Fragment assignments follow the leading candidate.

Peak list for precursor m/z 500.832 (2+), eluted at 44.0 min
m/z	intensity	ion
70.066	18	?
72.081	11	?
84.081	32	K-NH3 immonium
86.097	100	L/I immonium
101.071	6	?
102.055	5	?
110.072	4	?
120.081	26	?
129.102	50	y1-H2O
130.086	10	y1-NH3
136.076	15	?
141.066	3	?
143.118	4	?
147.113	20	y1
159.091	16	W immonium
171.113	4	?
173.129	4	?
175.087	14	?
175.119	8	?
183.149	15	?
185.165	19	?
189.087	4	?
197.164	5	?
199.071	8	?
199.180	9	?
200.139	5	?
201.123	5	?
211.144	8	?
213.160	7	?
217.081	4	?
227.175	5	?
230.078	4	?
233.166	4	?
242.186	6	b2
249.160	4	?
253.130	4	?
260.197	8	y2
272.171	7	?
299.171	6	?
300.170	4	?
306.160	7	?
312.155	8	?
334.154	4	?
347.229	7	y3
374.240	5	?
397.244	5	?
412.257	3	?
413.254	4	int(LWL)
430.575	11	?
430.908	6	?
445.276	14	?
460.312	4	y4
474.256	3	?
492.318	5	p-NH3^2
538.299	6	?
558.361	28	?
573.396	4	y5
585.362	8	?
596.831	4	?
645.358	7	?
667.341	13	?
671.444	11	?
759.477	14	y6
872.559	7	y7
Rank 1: KLWLISLK
Chance of being right: 99%
Lower-ranked matches: none in contention
Mods: none; Share of listed intensity explained: 42%; Cleavages seen: 7 of 7; Protein match: Retinol dehydrogenase 11 (PSYICH_LOCUS10804, A0A9P0CYP2); Order not shown by the fragments: none
Probable second peptide in the scan: TIDLIAINK (2+, m/z 500.81): 374.24 [y3], 445.28 [y4], 558.36 [y5], 671.44 [y6]

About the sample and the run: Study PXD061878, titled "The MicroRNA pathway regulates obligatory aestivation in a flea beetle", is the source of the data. Sample organism: Psylliodes chrysocephalus. Proteins were digested with trypsin. Fragmentation: HCD; instrument: Q Exactive.